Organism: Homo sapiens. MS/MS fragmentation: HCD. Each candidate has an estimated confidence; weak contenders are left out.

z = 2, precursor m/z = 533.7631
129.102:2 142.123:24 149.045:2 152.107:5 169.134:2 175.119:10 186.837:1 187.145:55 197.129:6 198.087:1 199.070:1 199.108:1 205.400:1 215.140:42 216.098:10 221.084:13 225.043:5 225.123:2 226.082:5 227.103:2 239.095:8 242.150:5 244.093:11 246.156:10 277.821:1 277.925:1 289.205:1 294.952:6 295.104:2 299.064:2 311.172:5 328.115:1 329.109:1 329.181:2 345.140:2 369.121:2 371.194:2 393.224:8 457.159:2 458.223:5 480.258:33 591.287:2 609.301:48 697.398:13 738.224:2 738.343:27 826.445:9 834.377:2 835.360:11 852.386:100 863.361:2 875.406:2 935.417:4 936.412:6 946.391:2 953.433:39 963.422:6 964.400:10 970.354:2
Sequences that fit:
  ITNEESFAR: 99%
Formula: C45H71N13O17; Calculated mass: 1065.5091 Da; Error: +2.4 ppm; Explained intensity: 76%; Bond coverage: 8 of 8; Protein match: Ras-related protein Rab-5A (RAB5A, P20339); Protein's organism: Homo sapiens; Neutral mass: 1065.512 Da
Peak identities: 175.12: y1, 187.15: a2, 197.13: b2-H2O, 198.09: internal TN-H2O, 215.14: b2, 216.10: internal TN, 226.08: internal NE-H2O, 244.09: internal NE, 246.16: y2, 311.17: b3-H2O, 329.18: b3, 345.14: internal TNE, 393.22: y3, 458.22: b4, 480.26: y4, 591.29: y5-H2O, 609.30: y5, 738.34: y6, 834.38: y7-H2O, 835.36: y7-NH3, 852.39: y7, 935.42: y8-H2O, 936.41: y8-NH3, 953.43: y8